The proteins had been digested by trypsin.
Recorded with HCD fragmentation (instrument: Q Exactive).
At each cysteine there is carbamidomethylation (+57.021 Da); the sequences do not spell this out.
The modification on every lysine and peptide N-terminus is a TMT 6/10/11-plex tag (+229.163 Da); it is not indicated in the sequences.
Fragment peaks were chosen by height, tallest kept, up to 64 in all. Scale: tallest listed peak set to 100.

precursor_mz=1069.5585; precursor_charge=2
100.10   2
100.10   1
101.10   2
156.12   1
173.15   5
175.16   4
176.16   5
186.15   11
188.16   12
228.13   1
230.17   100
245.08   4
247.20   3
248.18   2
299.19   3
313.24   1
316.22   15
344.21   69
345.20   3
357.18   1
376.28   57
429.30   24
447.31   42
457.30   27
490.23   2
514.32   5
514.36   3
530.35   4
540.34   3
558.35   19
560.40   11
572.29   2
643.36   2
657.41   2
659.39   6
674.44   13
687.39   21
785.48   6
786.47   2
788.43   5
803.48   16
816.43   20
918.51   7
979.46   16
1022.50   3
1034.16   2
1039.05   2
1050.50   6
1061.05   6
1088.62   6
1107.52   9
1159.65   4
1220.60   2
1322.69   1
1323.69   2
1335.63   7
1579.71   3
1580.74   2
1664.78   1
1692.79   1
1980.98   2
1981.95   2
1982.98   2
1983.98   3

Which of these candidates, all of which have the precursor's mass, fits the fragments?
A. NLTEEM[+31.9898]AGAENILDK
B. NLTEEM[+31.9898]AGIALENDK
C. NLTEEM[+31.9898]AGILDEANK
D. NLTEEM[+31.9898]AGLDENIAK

Result: D, NLTEEM[+31.9898]AGLDENIAK.

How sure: 0.90
Matched peaks: whole tag = 230.17 | b1 = 344.21 | y1 = 376.28 | y2 = 447.31 | b2 = 457.30 | a2 = 429.30 | b4 = 687.39 | b5 = 816.43 | b3 = 558.35 | b6 = 979.46 | y5 = 803.48 | a1 = 316.22 | y4 = 674.44 | y3 = 560.40 | b8 = 1107.52 | y6 = 918.51 | b10 = 1335.63 | y8 = 1088.62 | prec-NH3 2+ = 1061.05 | b7 = 1050.50 | a4 = 659.39 | y5-H2O = 785.48 | a5 = 788.43 | internal-DE = 245.08 | a3 = 530.35 | y9 = 1159.65 | b3-H2O = 540.34 | a7 = 1022.50 | b9 = 1220.60 | y4-NH3 = 657.41 | y10 13C = 1323.69 | internal-NI = 228.13 | y13-NH3 = 1664.78 | y10 = 1322.69 | internal-ENI = 357.18